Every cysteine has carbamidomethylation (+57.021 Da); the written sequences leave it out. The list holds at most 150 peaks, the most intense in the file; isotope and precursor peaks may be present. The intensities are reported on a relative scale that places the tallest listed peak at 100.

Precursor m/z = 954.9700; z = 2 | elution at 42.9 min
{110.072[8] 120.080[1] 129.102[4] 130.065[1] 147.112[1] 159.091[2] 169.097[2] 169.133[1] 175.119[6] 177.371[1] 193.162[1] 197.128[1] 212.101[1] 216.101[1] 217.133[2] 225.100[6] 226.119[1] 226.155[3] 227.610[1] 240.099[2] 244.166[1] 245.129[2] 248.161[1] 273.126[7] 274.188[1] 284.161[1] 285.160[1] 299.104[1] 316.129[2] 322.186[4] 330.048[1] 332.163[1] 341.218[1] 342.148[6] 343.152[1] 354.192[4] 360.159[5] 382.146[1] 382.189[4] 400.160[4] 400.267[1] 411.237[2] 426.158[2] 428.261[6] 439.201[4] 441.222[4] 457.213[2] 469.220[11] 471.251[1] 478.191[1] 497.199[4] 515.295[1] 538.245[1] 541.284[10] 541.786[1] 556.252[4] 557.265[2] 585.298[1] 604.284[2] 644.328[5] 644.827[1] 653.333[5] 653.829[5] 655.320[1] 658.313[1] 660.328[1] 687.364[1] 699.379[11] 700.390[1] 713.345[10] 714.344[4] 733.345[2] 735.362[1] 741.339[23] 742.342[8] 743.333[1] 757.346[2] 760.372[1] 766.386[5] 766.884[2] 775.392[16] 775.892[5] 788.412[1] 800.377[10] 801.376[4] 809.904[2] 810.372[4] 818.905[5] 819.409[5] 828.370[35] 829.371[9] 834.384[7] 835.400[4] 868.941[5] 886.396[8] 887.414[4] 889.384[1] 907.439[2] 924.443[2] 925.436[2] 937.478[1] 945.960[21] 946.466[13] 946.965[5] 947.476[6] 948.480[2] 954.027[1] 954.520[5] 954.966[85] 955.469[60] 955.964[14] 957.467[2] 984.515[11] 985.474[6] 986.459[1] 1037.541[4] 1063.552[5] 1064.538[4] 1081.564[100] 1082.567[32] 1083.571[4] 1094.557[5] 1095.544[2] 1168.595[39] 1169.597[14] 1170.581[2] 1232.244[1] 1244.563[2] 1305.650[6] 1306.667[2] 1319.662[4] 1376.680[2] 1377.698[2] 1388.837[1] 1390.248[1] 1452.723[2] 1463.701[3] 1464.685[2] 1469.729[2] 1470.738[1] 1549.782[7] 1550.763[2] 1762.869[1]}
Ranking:
- [Acetyl]-MVSPFHSPPSTPSSPGVR (0.99)
Modifications: acetylation on the N-terminus | Elemental formula: C84H129N23O26S | Theoretical neutral mass: 1907.9200 Da | Bonds covered: 12 of 17 | Stretches of unproven order: M1-V2, P9-T11, P12-S13, P15-G16
Ions assigned: immonium H (110.07) | immonium F (120.08) | y1 (175.12) | internal HS (225.10) | a2 (245.13) | b2 (273.13) | y2 (274.19) | internal VSP (284.16) | a3 (332.16) | b3-H2O (342.15) | b3-H2O+i (343.15) | b3 (360.16) | internal PFH (382.19) | y4-NH3 (411.24) | y4 (428.26) | b4-H2O (439.20) | b4 (457.21) | internal SPFH (469.22) | y5 (515.30) | y11(2+) (541.28) | y11(2+)+i (541.79) | y6-NH3 (585.30) | b5 (604.28) | y13-H2O(2+) (644.33) | y13-H2O(2+)+i (644.83) | y13(2+) (653.33) | y13(2+)+i (653.83) | y7 (699.38) | a6 (713.35) | a6+i (714.34) | b6 (741.34) | b6+i (742.34) | y15-H2O(2+) (766.39) | y15-H2O(2+)+i (766.88) | y15(2+) (775.39) | y15(2+)+i (775.89) | a7 (800.38) | a7+i (801.38) | y16-H2O(2+) (809.90) | y16(2+) (818.91) | y16(2+)+i (819.41) | b7 (828.37) | b7+i (829.37) | precursor-H2O(2+) (945.96) | precursor-H2O(2+)+i (946.47) | precursor-H2O(2+)+2i (946.97) | precursor(2+) (954.97) | precursor(2+)+i (955.47) | precursor(2+)+2i (955.96) | y10 (984.52) | y11-H2O (1063.55) | y11-NH3 (1064.54) | y11 (1081.56) | y11+i (1082.57) | y11+2i (1083.57) | y12 (1168.60) | y12+i (1169.60) | y13 (1305.65) | y14 (1452.72) | y15 (1549.78)

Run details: Organism of origin: Homo sapiens. Spectra were acquired by HCD fragmentation.